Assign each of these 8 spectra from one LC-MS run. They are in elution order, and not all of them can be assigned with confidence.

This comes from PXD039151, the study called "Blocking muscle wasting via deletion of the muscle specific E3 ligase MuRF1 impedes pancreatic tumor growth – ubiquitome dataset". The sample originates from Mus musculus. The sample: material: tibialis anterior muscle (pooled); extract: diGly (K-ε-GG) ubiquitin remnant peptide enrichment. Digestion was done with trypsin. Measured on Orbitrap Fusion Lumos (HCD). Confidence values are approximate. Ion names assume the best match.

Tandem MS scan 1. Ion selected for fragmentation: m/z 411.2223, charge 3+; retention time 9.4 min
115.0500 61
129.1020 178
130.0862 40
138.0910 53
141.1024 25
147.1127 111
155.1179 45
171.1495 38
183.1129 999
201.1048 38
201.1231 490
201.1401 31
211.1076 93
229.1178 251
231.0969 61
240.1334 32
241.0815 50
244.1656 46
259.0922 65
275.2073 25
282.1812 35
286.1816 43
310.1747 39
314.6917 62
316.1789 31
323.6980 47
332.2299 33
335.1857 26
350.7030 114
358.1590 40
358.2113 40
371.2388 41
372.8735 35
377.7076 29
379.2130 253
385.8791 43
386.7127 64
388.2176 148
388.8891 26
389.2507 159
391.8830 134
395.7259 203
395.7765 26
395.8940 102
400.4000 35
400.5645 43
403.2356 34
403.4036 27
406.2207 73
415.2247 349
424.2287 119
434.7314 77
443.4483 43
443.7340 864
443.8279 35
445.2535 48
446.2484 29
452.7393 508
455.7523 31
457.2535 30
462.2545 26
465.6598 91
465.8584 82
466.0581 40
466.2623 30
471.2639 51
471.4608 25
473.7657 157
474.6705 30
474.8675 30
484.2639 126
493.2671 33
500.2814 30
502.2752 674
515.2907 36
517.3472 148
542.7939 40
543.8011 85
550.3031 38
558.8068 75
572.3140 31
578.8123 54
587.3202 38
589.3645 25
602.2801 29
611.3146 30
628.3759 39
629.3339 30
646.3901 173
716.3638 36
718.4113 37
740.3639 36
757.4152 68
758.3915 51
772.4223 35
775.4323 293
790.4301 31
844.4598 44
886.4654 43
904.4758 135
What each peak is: 147.1127 y1 +K | 389.2507 y2 +K(+114.04) | 517.3472 y3 +K | 646.3901 y4 +E | 323.6980 y4(2+) | 775.4323 y5 +E | 388.2176 y5(2+) | 904.4758 y6 +E | 452.7393 y6(2+) | 502.2752 y7(2+) +V | 335.1857 y7(3+) | 229.1178 b2 +EV | 129.1020 y1-18 | 130.0862 y1-17 | 371.2388 y2-18 | 628.3759 y4-18 | 314.6917 y4-18(2+) | 757.4152 y5-18 | 379.2130 y5-18(2+) | 886.4654 y6-18 | 443.7340 y6-18(2+) | 493.2671 y7-18(2+) | 211.1076 b2-18 | 310.1747 b3-18 | 201.1231 a2 | 231.0969 internal EE-28 | 241.0815 internal EE-18 | 259.0922 internal EE | 358.1590 internal VEE | 500.2814 internal EKK(+114.04)
First choice: EVVEEEKK(+114.04)K [95%]
Theoretical neutral mass: 1230.6456 Da | Mass error: -0.4 ppm | Backbone bonds with an ion: 7 of 8 | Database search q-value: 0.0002 | Measured neutral mass: 1230.645 Da

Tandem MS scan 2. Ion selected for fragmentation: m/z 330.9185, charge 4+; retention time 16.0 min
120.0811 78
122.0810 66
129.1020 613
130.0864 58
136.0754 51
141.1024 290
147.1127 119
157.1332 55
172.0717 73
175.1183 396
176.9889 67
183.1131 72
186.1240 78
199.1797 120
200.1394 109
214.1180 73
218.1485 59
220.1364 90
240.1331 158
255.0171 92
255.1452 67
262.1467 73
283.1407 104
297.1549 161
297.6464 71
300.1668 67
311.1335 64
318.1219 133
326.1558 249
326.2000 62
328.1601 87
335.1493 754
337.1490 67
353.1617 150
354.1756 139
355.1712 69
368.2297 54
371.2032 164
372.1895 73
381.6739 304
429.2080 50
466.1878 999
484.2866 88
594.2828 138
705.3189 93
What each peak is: 175.1183 y1 +R | 335.1493 y2 +C(+57.02) | 466.1878 y3 +M | 200.1394 b2 +AK | 371.2032 b4 +GN | 484.2866 b5 +L | 318.1219 y2-17 | 183.1131 b2-17 | 240.1331 b3-17 | 354.1756 b4-17 | 172.0717 internal GN | 186.1240 internal KG | 300.1668 internal KGN | 372.1895 internal EK(+114.04)
First choice: AKGNLEK(+114.04)MC(+57.02)R [65%]; AK(+114.04)GNLEKMC(+57.02)R [30%]
These differ only in where the modification sits.
Measured neutral mass: 1319.645 Da

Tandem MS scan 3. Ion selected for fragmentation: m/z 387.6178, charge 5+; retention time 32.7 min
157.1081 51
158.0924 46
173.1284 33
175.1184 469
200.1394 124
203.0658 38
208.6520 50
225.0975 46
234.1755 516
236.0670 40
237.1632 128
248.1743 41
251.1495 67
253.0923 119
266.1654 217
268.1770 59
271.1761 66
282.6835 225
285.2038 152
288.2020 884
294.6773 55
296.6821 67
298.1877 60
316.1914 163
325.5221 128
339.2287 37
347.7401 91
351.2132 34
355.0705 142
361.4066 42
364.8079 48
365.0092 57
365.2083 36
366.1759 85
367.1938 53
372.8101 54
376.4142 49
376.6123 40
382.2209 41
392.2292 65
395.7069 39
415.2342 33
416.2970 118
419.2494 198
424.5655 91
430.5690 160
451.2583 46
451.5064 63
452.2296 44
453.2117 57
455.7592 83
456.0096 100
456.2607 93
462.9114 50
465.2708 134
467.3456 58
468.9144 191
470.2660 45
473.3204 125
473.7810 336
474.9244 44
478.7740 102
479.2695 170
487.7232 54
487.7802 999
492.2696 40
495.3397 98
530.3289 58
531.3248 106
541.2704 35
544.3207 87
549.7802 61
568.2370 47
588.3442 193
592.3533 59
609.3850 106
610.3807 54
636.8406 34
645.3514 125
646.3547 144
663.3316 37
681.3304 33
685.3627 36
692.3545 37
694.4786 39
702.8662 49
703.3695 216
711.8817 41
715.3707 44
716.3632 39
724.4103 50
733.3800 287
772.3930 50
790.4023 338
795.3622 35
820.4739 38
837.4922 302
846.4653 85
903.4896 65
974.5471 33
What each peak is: 175.1184 y1 +R | 288.2020 y2 +L | 416.2970 y3 +K | 208.6520 y3(2+) | 531.3248 y4 +D | 266.1654 y4(2+) | 646.3547 y5 +D | 733.3800 y6 +S | 367.1938 y6(2+) | 846.4653 y7 +L | 492.2696 y8(2+) +H | 549.7802 y9(2+) +D | 609.3850 b4 | 157.1081 y1-18 | 158.0924 y1-17 | 271.1761 y2-17 | 200.1394 y3-17(2+) | 715.3707 y6-18 | 716.3632 y6-17 | 541.2704 y9-17(2+) | 382.2209 b2-17 | 479.2695 b3-17 | 592.3533 b4-17 | 296.6821 b4-17(2+) | 645.3514 p(3+) | 366.1759 internal IDH | 453.2117 internal DHLS
First choice: RK(+114.04)PLNIDHLSDDKLR [55%]; RKPLNIDHLSDDK(+114.04)LR [40%]
These differ only in where the modification sits.
Measured neutral mass: 1933.053 Da

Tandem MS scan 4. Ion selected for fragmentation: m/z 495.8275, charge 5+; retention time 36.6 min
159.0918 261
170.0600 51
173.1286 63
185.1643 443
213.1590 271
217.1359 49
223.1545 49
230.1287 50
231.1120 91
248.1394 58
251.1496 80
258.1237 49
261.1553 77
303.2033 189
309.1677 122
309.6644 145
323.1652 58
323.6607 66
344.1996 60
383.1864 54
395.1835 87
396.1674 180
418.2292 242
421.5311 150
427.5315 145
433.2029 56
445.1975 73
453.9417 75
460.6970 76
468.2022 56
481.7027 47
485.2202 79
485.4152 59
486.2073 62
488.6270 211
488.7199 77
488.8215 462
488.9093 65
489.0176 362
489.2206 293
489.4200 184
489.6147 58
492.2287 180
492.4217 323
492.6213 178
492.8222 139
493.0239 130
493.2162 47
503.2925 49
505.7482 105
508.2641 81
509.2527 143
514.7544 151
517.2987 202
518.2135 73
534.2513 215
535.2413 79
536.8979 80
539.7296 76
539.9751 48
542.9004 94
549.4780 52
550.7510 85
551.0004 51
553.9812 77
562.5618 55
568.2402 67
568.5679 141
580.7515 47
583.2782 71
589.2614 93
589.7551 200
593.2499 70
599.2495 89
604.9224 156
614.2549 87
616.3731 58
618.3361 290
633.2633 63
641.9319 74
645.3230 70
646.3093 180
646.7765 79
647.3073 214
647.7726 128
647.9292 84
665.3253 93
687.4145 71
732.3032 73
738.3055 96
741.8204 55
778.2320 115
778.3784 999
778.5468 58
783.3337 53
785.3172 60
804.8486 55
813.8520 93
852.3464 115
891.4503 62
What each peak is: 303.2033 y3 +GVK | 418.2292 y4 +D | 517.2987 y5 +V | 618.3361 y6 +T | 514.7544 y10(2+) | 583.2782 y11(2+) +H | 427.5315 y12(3+) +D | 741.8204 y14(2+) +SD | 813.8520 y16(2+) +GS | 542.9004 y16(3+) | 604.9224 y17(3+) +W | 505.7482 y10-18(2+) | 804.8486 y16-18(2+) | 258.1237 b2-18 | 395.1835 b3-18 | 396.1674 b3-17 | 508.2641 b4-18 | 509.2527 b4-17 | 645.3230 b5-18 | 646.3093 b5-17 | 323.1652 b5-18(2+) | 323.6607 b5-17(2+) | 488.7199 b8-17(2+) | 589.2614 b10-18(2+) | 589.7551 b10-17(2+) | 646.7765 b11-18(2+) | 852.3464 b15-17(2+) | 248.1394 a2 | 492.2287 p-18(5+) | 492.4217 p-17(5+) | 159.0918 imm. W | 492.6213 p-17(5+) M+1 | 492.8222 p-17(5+) M+2 | 493.0239 p-17(5+) M+3
First choice: QFHLHWGSSDDHGSEHTVDGVK [90%]
Theoretical neutral mass: 2474.0999 Da | Mass error: +0.5 ppm | Backbone bonds with an ion: 10 of 21 | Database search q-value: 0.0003 | Measured neutral mass: 2474.101 Da

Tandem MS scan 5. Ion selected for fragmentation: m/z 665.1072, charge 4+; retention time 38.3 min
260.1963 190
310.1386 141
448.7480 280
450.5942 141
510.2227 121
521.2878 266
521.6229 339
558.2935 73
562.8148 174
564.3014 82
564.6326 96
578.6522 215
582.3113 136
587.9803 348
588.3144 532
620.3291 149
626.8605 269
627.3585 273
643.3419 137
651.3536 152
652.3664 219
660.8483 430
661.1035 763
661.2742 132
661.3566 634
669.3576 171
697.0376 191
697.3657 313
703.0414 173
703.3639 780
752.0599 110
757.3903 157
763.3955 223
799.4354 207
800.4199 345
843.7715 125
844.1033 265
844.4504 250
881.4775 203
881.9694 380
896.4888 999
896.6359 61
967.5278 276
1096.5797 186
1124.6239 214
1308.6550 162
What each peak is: 260.1963 y2 +LK | 652.3664 y5 +TYQ | 799.4354 y6 +F | 896.4888 y7 +P | 448.7480 y7(2+) | 967.5278 y8 +A | 1096.5797 y9 +E | 1308.6550 y11 +PD | 703.3639 y12(2+) +P | 1124.6239 b10 | 562.8148 b10(2+) | 626.8605 b11(2+) +K | 450.5942 b12(3+) +P | 521.2878 b14(3+) +PD | 564.3014 b15(3+) +E | 881.4775 b16(2+) +A | 587.9803 b16(3+) | 620.3291 b17(3+) +P | 669.3576 b18(3+) +F | 703.0414 b19(3+) +T | 757.3903 b20(3+) +Y | 660.8483 p-17(4+) | 310.1386 internal PPD | 510.2227 internal PPDEA | 521.6229 b14(3+) M+1 | 564.6326 b15(3+) M+1 | 588.3144 b16(3+) M+1 | 627.3585 b11(2+) M+1 | 661.1035 p-17(4+) M+1 | 661.3566 p-17(4+) M+2
First choice: K(+114.04)KLRPGSGGEKPPDEAPFTYQLK [55%]; KK(+114.04)LRPGSGGEKPPDEAPFTYQLK [40%]
These differ only in where the modification sits.
Measured neutral mass: 2656.400 Da

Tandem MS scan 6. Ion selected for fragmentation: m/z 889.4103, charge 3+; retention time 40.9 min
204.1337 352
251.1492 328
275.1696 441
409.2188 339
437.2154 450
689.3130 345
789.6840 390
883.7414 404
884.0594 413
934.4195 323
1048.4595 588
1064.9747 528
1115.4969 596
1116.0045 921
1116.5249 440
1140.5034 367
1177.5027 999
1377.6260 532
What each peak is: 204.1337 y2 +GK | 275.1696 y3 +A | 934.4195 y8 | 1048.4595 y9 +N | 1177.5027 y10 +E | 1377.6260 y12 +TV | 689.3130 y12(2+) | 1064.9747 y19(2+) | 1115.4969 y20(2+) +T | 437.2154 b4 | 409.2188 a4 | 883.7414 p-17(3+) | 251.1492 internal IH | 1116.0045 y20(2+) M+1
First choice: ADIHTTDSFSTLTVENC(+57.02)NRNDAGK [90%]
Theoretical neutral mass: 2665.2038 Da | Mass error: +2.0 ppm | Backbone bonds with an ion: 8 of 23 | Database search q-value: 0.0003 | Measured neutral mass: 2665.209 Da

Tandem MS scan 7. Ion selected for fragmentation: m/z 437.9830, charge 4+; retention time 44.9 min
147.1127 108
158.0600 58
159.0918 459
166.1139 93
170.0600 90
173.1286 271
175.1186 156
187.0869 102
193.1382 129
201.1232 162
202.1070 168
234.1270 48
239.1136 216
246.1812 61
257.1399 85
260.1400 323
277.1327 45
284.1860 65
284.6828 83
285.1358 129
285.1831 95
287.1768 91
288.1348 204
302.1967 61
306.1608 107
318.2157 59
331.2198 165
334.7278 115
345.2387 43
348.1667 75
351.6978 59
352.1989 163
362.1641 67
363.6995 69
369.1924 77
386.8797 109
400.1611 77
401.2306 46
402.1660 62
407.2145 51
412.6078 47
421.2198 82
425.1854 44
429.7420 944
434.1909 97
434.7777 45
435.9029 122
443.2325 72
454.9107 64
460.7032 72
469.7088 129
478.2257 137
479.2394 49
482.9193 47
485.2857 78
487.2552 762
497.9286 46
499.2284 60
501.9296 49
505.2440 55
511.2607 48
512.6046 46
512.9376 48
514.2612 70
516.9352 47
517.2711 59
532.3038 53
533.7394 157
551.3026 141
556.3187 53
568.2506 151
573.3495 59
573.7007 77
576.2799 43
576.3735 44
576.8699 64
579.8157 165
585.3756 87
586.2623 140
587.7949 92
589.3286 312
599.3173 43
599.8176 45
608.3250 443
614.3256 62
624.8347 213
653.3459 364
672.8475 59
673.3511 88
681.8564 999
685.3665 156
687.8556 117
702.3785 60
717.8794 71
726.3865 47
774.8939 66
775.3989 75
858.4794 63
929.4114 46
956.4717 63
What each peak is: 175.1186 y1 +R | 331.2198 y2 +R | 166.1139 y2(2+) | 573.3495 y4 +IE | 287.1768 y4(2+) | 351.6978 y5(2+) +E | 401.2306 y6(2+) +V | 858.4794 y7 +G | 429.7420 y7(2+) | 487.2552 y8(2+) +D | 608.3250 y9(2+) +K(+114.04) | 681.8564 y10(2+) +F | 454.9107 y10(3+) | 774.8939 y11(2+) +W | 516.9352 y11(3+) | 201.1232 b2 +VT | 443.2325 y3-17 | 556.3187 y4-17 | 685.3665 y5-17 | 956.4717 y8-17 | 599.3173 y9-18(2+) | 599.8176 y9-17(2+) | 672.8475 y10-18(2+) | 673.3511 y10-17(2+) | 369.1924 b3-18 | 173.1286 a2 | 260.1400 internal TW-28 | 288.1348 internal TW | 505.2440 internal FK(+114.04)D | 514.2612 internal K(+114.04)DGV | 159.0918 imm. W | 517.2711 y11(3+) M+1 | 775.3989 y11(2+) M+1
First choice: VTWFK(+114.04)DGVEIERR [99%]
Theoretical neutral mass: 1747.9006 Da | Mass error: +1.3 ppm | Backbone bonds with an ion: 10 of 12 | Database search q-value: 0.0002 | Measured neutral mass: 1747.903 Da

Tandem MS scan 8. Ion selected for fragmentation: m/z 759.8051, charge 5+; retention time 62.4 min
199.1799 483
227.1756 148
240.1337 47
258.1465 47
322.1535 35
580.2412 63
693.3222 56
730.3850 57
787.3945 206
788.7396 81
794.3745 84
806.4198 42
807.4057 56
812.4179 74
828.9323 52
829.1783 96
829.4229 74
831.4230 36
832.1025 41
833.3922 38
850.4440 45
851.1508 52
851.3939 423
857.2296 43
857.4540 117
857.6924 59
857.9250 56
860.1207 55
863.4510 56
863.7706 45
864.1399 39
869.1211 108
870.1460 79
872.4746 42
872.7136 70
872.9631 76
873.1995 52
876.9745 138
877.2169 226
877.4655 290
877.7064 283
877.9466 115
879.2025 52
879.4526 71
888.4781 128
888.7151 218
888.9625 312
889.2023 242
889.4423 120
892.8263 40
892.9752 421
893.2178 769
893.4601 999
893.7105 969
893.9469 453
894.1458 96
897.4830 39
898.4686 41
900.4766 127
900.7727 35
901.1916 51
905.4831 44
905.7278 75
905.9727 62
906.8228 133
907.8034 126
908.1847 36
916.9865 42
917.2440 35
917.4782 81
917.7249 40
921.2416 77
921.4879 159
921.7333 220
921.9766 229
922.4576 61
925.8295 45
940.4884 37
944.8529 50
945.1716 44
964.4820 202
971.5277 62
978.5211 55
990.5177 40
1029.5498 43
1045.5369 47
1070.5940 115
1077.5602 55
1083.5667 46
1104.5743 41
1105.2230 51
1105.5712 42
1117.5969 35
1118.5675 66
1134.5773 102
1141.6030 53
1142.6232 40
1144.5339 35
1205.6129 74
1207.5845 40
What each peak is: 322.1535 y2 +M(+15.99)R | 580.2412 y4 +EE | 693.3222 y5 +L | 794.3745 y6 +T | 851.3939 y7 +G | 964.4820 y8 +L | 1077.5602 y9 +L | 1134.5773 y10 +G | 1205.6129 y11 +A | 863.4510 y22(3+) | 227.1756 b2 +LL | 978.5211 b9 | 864.1399 b22(3+) | 906.8228 b24(3+) +AG | 787.3945 y7-64 | 833.3922 y7-18 | 900.4766 y8-64 | 199.1799 a2
First choice: LLASIDIDHTQYKFGHTKVFFKAGLLGTLEEM(+15.99)R [90%]
Theoretical neutral mass: 3793.9866 Da | Mass error: +0.7 ppm | Backbone bonds with an ion: 12 of 32 | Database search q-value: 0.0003 | Measured neutral mass: 3793.989 Da